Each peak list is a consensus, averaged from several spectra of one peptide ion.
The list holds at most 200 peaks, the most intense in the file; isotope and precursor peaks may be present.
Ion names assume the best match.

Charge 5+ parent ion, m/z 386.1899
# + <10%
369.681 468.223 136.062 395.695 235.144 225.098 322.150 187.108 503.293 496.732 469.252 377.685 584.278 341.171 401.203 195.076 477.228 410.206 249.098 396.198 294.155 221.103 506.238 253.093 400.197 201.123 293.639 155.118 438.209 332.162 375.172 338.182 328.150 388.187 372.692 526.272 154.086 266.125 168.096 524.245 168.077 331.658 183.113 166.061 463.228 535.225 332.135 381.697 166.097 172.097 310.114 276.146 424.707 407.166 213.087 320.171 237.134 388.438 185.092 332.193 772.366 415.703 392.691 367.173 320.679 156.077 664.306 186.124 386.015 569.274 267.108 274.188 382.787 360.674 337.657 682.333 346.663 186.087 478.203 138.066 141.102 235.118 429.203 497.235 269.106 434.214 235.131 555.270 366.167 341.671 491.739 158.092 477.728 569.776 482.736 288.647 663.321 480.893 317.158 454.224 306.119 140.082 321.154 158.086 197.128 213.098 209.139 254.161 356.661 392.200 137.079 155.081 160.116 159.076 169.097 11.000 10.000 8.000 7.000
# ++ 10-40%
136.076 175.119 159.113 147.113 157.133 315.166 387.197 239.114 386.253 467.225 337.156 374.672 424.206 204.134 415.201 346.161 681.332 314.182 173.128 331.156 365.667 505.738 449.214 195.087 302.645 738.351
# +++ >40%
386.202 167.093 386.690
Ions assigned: 204.134 [y2+ +KG]; 526.272 [y5+ +HQG]; 321.154 [y6++ +D]; 738.351 [y7+ +P]; 369.681 [y7++]; 438.209 [y8++ +H]; 569.274 [y10++ +YV]; 239.114 [b2+ +HT]; 338.182 [b3+ +V]; 467.225 [b4+ +E]; 302.645 [b5++ +H]; 346.161 [b6++ +S]; 395.695 [b7++ +V]; 477.228 [b8++ +Y]; 186.124 [y2-H2O+]; 187.108 [y2-NH3+]; 360.674 [y7-H2O++]; 429.203 [y8-H2O++]; 221.103 [b2-H2O+]; 320.171 [b3-H2O+]; 449.214 [b4-H2O+]; 293.639 [b5-H2O++]; 337.156 [b6-H2O++]; 772.366 [b7-H2O+]; 382.787 [prec-NH3^5]; 314.182 [internal-QGK]; 400.197 [internal-YVH]; 478.203 [internal-PDHQ]; 535.225 [internal-PDHQG]; 663.321 [internal-PDHQGK]; 136.076 [imm Y]; 137.079 [imm Y iso1]; 337.657 [b6-H2O++ iso1]; 346.663 [b6++ iso1]; 396.198 [b7++ iso1]; 468.223 [b4+ iso1]; 477.728 [b8++ iso1]; 569.776 [y10++ iso1]
Candidates:
#1 HTVEHSVYVHPDHQGKG	0.99
Modifications: none
Elemental formula: C84H123N27O26
Matched intensity: 25%
Bonds covered: 12 of 16
Source protein: L-amino acid N-acyltransferase MnaT (mnaT, P76112)
Species: Escherichia coli

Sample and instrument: The sample is from Escherichia coli. Method used for fragmentation: HCD.